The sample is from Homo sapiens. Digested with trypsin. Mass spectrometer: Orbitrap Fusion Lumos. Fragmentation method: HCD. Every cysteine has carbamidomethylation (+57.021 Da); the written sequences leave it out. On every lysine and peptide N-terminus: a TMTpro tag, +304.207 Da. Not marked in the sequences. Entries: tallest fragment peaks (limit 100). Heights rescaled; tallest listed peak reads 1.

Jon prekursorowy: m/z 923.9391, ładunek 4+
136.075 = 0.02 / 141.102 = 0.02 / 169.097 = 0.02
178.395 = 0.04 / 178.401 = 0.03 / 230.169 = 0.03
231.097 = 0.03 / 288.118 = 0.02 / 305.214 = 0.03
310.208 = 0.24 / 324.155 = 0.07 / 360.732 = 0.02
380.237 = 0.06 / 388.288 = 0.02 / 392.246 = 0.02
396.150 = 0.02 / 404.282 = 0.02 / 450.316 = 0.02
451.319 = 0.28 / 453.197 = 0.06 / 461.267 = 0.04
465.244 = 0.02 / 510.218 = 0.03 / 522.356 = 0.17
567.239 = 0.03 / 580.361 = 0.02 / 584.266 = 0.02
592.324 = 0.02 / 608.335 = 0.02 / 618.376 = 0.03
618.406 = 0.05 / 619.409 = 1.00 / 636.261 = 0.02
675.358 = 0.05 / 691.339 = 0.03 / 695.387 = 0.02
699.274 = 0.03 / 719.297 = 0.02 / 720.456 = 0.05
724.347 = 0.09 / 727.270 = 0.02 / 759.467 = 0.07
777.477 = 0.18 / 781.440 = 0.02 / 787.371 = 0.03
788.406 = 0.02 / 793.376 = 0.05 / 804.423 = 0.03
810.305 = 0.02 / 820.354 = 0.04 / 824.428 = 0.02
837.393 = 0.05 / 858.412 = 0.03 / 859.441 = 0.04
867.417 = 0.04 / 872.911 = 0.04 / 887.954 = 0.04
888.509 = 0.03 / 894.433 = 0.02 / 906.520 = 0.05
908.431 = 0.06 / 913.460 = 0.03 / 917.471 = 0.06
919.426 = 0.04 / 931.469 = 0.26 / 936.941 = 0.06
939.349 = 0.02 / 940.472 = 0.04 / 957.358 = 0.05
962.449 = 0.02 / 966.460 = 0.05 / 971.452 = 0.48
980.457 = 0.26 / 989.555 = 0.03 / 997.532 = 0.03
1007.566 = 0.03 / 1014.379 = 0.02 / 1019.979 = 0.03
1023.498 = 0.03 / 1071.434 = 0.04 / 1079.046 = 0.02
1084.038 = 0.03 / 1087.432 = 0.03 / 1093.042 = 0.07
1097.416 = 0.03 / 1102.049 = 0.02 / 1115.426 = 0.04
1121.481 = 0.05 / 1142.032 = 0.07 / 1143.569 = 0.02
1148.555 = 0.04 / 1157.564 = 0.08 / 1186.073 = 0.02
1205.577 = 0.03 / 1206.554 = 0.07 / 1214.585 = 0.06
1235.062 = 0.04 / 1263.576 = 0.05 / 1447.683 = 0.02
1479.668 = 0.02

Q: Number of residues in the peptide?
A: Number of residues: 30.

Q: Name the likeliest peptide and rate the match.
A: SS(ph)FNVSDVARPEAAGSPPEEGGCTEGTPAK
Estimated confidence: very high, 98%

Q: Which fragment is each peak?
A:
internal-PA-CO	141.102
internal-PA	169.097
internal-TE	231.097
internal-TEG	288.118
tag ion	305.214
y_3(2+)	310.208
internal-PPE	324.155
y_4(2+)	360.732
y_5-H2O(2+)	380.237
b_1	392.246
y_1	451.319
internal-PPEE	453.197
b_2-H3PO4	461.267
internal-PPEEG	510.218
y_2	522.356
internal-PPEEGG	567.239
b_3-H3PO4	608.335
y_3	619.409
b_10-H3PO4(2+)	675.358
y_4	720.456
b_10(2+)	724.347
y_5-H2O	759.467
y_5	777.477
b_12-H3PO4(2+)	788.406
b_4	820.354
b_12(2+)	837.393
y_14-H2O(2+)	858.412
b_14-H3PO4(2+)	859.441
y_14(2+)	867.417
b_13(2+)	872.911
b_15-H3PO4(2+)	887.954
y_6-H2O	888.509
y_6	906.520
b_14(2+)	908.431
b_5	919.426
b_16-H3PO4(2+)	931.469
b_15(2+)	936.941
b_16-H2O(2+)	971.452
b_16(2+)	980.457
y_7-H2O	989.555
y_7	1007.566
b_17-H2O(2+)	1019.979
b_7-H3PO4	1023.498
b_19-H3PO4(2+)	1093.042
b_7	1121.481
b_19(2+)	1142.032
b_20-H3PO4(2+)	1157.564
b_21-H3PO4(2+)	1186.073
b_20(2+)	1206.554
b_22-H3PO4(2+)	1214.585
b_21(2+)	1235.062
b_22(2+)	1263.576
b_10	1447.683

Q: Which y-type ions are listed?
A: y1, y2, y3, y4, y5, y6, y7 and y14.

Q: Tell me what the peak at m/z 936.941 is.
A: m/z 936.941 is labelled b_15(2+), which refers to the first 15 residues (SSFNVSDVARPEAAG), charge 2+.

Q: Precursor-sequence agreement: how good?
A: The deviation from the calculated m/z of 923.9403 is -1.3 ppm.